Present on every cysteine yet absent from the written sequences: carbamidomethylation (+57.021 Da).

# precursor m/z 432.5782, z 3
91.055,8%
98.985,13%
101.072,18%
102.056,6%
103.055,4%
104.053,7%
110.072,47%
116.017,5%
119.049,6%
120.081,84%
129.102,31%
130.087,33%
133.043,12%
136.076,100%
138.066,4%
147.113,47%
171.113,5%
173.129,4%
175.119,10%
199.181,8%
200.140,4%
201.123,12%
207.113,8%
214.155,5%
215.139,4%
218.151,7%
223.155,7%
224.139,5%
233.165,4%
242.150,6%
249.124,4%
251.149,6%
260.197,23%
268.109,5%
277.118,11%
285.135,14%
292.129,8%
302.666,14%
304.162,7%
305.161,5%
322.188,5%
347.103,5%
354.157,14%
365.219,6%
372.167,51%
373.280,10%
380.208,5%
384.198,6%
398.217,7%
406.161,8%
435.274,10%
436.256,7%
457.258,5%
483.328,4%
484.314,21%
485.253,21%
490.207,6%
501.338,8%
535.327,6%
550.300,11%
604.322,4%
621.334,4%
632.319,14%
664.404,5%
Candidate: SFHIFYQLLK - 0.99
Calculated mass: 1294.7074 Da | Precursor mass error: +4.1 ppm | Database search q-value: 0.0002 | Residues the ladder does not order: S1-H3
Assignments: 101.072: immonium Q; 110.072: immonium H; 120.081: immonium F; 129.102: y1-H2O; 130.087: y1-NH3; 136.076: immonium Y; 147.113: y1; 207.113: a2; 214.155: internal QL-CO; 223.155: internal HI-CO; 242.150: internal QL; 251.149: internal HI; 260.197: y2; 285.135: internal FH; 292.129: internal YQ; 354.157: b3-H2O; 372.167: b3; 373.280: y3; 398.217: internal FHI; 457.258: a4; 483.328: y4-H2O; 484.314: y4-NH3; 485.253: b4; 501.338: y4; 604.322: a5; 632.319: b5; 664.404: y5

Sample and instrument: Proteins were subjected to digestion with trypsin. Peptide fragmentation: HCD.